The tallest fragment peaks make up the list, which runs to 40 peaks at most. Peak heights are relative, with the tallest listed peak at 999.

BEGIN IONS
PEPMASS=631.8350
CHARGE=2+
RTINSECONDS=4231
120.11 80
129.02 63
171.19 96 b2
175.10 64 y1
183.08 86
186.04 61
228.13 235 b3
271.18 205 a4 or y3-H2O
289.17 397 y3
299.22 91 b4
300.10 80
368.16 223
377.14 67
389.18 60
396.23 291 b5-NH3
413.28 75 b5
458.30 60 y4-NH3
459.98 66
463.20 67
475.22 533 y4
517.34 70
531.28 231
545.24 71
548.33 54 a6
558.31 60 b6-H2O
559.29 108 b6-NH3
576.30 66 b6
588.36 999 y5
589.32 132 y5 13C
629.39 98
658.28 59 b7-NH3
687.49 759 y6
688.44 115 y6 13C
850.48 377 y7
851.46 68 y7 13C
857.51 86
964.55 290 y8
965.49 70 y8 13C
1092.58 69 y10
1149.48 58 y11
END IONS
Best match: LGGANYVLWGGR, probability 0.99
Modifications: none
Calculated mass: 1261.6568 Da
Error: -1.0 ppm
Measured neutral mass: 1261.655 Da
Order not shown by the fragments: none

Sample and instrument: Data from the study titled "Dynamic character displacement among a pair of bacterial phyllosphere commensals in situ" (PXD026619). The study's record names Rhizobium sp. Leaf68 and Sphingomonas sp. Leaf257. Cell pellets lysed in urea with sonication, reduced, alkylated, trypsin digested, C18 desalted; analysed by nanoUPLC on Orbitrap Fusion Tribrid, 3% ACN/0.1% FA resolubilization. The sample was digested using trypsin. Instrument: Orbitrap Fusion, HCD. MS2 resolution: low (0.5 m/z tolerance).